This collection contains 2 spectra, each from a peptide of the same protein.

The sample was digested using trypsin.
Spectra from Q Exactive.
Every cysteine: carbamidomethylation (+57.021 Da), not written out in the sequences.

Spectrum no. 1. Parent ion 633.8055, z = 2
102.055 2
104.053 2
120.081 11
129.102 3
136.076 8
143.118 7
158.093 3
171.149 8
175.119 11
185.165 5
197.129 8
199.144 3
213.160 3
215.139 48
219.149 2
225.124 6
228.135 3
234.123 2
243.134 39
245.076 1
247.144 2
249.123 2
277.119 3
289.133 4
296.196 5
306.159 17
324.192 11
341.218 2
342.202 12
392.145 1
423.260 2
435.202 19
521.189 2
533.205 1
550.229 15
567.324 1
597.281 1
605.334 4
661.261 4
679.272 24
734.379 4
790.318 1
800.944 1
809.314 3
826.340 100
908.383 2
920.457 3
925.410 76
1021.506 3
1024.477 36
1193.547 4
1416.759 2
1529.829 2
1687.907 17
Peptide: ELVVFEDEMR
How sure: 99%
Interpreted peaks:
* 175.119 = y1
* 306.159 = y2
* 435.202 = y3
* 550.229 = y4
* 679.272 = y5
* 826.340 = y6
* 925.410 = y7
* 1024.477 = y8
* 243.134 = b2
* 342.202 = b3
* 158.093 = y1-NH3
* 289.133 = y2-NH3
* 533.205 = y4-NH3
* 661.261 = y5-H2O
* 809.314 = y6-NH3
* 908.383 = y7-NH3
* 225.124 = b2-H2O
* 324.192 = b3-H2O
* 423.260 = b4-H2O
* 102.055 = a1
* 215.139 = a2
* 171.149 = VV-CO internal
* 185.165 = LV-CO internal
* 199.144 = VV internal
* 213.160 = LV internal
* 219.149 = VF-CO internal
* 245.076 = ED internal
* 247.144 = VF internal
* 249.123 = FE-CO internal
* 277.119 = FE internal
* 392.145 = FED internal
* 521.189 = FEDE internal
* 104.053 = imm M
* 120.081 = imm F
Likely interfering peptide: GILNFYGDTWENTSKR/3 at m/z 634.31, with y5 605.334, y6 734.379, y7 920.457, y8 1021.506

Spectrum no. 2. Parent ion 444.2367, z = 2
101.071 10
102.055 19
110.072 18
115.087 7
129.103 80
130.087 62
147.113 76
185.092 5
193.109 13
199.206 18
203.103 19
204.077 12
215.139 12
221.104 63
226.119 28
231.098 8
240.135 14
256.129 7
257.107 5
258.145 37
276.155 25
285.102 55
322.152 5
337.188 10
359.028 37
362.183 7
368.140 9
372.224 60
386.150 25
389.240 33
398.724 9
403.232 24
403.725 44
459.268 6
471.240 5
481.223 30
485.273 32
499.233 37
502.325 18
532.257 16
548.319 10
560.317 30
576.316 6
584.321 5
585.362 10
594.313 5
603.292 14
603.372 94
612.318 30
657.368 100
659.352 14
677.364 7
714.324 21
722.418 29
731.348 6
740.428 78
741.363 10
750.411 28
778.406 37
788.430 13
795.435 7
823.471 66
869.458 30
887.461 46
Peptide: M[+15.9949]HTILEK
How sure: 99%
Interpreted peaks:
* 147.113 = y1
* 276.155 = y2
* 389.240 = y3
* 502.325 = y4
* 603.372 = y5
* 740.428 = y6
* 285.102 = b2
* 386.150 = b3
* 499.233 = b4
* 612.318 = b5
* 741.363 = b6
* 129.103 = y1-H2O
* 130.087 = y1-NH3
* 258.145 = y2-H2O
* 585.362 = y5-H2O
* 722.418 = y6-H2O
* 221.104 = b2-CH4SO
* 322.152 = b3-CH4SO
* 368.140 = b3-H2O
* 481.223 = b4-H2O
* 548.319 = b5-CH4SO
* 594.313 = b5-H2O
* 677.364 = b6-CH4SO
* 257.107 = a2
* 471.240 = a4
* 584.321 = a5
* 887.461 = precursor
* 215.139 = TI internal
* 102.055 = imm E
* 110.072 = imm H

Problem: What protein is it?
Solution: Sulfide dehydrogenase subunit beta (sudB, A0A0B7GTU7, Treponema phagedenis).

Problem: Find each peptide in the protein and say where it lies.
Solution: MHTILEK (1-7), ELVVFEDEMR (138-147).

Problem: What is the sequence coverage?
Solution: Coverage = 17/277 residues = 6%.